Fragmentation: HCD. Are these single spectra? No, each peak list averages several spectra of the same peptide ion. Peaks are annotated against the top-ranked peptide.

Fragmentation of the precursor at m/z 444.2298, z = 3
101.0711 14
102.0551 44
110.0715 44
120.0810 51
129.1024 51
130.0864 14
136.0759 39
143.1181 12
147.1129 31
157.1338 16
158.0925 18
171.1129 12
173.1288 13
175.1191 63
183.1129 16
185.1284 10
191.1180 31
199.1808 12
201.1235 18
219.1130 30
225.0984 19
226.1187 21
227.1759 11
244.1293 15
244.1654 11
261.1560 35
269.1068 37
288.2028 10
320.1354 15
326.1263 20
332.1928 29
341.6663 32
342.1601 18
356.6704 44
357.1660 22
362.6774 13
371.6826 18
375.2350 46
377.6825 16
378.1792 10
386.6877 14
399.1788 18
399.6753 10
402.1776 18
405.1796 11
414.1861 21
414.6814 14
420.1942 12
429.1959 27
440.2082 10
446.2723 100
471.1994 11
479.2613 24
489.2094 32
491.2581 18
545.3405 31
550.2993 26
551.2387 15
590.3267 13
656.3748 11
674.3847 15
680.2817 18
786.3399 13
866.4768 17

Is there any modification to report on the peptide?
No, nothing to report.

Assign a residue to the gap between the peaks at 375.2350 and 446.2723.
A gap of 71.0373 fits alanine (A), residue mass 71.0371.

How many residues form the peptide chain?
A total of 12 residues.

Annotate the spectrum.
mz,ion
175.12,y1
288.20,y2
375.24,y3
446.27,y4
545.34,y5
674.38,y6
402.18,b3
489.21,b4
786.34,b7
158.09,y1-NH3
656.37,y6-H2O
471.20,b4-H2O
102.06,Imm-E
110.07,Imm-H
136.08,Imm-Y

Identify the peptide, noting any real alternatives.
YTHSPAEVASLR (confidence 99%)

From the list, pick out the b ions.
b3, b4 and b7.

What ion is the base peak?
The identity of the m/z 446.2723 peak is y4: the last 4 residues (ASLR), charge 1+.